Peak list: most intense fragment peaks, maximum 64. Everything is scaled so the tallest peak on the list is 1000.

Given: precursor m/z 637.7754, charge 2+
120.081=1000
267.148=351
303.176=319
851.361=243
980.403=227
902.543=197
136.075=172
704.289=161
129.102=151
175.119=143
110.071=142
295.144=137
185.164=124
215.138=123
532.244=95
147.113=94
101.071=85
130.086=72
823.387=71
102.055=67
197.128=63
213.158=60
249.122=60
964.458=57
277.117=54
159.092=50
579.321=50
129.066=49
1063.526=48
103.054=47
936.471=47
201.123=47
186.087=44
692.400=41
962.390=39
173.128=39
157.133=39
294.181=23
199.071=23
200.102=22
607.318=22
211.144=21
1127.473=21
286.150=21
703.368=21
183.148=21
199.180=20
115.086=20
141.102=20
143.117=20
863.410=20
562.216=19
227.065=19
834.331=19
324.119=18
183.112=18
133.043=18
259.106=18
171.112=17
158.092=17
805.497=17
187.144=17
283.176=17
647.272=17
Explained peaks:
y(1)+: 175.12
y(2)+: 303.18
y(4)+: 532.24
y(5)+: 647.27
y(6)+: 704.29
y(7)+: 851.36
y(8)+: 980.40
y(9)+: 1127.47
b(2)+: 295.14
y(1)-NH3+: 158.09
y(2)-NH3+: 286.15
y(7)-NH3+: 834.33
y(8)-H2O+: 962.39
a(2)+: 267.15
int FE-CO: 249.12
int FE-H2O: 259.11
int FE: 277.12
immonium Q: 101.07
immonium E: 102.06
immonium F: 120.08
Likeliest peptide: FFEFGDNDQR [99%]
Molecular formula: C57H75N15O19 | Precursor mass error: -0.1 ppm | Order not shown by the fragments: N7-D8

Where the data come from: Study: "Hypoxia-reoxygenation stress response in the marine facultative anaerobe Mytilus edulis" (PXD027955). Species of origin: Mytilus edulis. Sample conditions: material: digestive gland mitochondria; extract: phosphoprotein enrichment; treatment: normoxic control. Protease: trypsin. Instrument of acquisition: Q Exactive.